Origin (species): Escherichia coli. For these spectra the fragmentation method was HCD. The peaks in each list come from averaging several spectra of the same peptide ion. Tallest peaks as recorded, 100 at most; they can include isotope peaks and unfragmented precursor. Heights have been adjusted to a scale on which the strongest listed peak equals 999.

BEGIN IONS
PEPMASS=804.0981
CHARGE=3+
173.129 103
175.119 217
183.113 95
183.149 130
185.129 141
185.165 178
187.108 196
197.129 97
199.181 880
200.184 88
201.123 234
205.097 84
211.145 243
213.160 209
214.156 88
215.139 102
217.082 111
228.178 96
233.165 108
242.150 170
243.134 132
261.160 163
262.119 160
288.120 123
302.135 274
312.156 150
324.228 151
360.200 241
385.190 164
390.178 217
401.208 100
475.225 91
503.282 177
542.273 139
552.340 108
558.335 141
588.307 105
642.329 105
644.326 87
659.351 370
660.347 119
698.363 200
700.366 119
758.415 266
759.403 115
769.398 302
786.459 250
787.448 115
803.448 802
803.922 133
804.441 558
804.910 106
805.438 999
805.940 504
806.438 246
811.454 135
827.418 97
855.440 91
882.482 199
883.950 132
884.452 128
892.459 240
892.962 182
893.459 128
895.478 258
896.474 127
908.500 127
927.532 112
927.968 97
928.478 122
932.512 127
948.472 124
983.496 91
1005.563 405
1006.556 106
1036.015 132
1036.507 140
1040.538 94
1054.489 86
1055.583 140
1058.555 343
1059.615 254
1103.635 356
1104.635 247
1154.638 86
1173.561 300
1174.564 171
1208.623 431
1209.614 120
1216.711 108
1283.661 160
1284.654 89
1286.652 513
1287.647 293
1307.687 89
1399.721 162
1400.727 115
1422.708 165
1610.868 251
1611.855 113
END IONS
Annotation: 175.119 [y1] | 360.200 [y3] | 475.225 [y4] | 588.307 [y5] | 659.351 [y6] | 758.415 [y7] | 895.478 [y8] | 1058.555 [y9] | 1173.561 [y10] | 1286.652 [y11] | 1399.721 [y12] | 700.366 [y12++] | 892.459 [y15++] | 927.968 [y16++] | 1036.015 [y18++] | 642.329 [y6-NH3] | 1040.538 [y9-H2O] | 883.950 [y15-NH3++] | 983.496 [y17-H2O++] | 199.181 [a2] | 288.120 [int. SEA] | 324.228 [int. PLI] | 385.190 [int. C[Propionamide]PL] | 401.208 [int. LSEA] | 552.340 [int. PLILD] | 200.184 [a2 13C] | 660.347 [y6 13C] | 884.452 [y15-NH3++ 13C] | 892.962 [y15++ 13C] | 893.459 [y15++ 13C2] | 896.474 [y8 13C] | 928.478 [y16++ 13C] | 1036.507 [y18++ 13C] | 1174.564 [y10 13C] | 1287.647 [y11 13C] | 1400.727 [y12 13C]
Sequences that fit: {"LLLSEAC[Propionamide]PLILDYHVALDNAR": "99%"}
PTMs: propionamide on C7
Molecular formula: C108H176N28O32S
Matched intensity: 36%
Backbone bonds with an ion: 14 of 20
Taxon: Escherichia coli
Residues the ladder does not order: S4-E5, C7-L9, N19-A20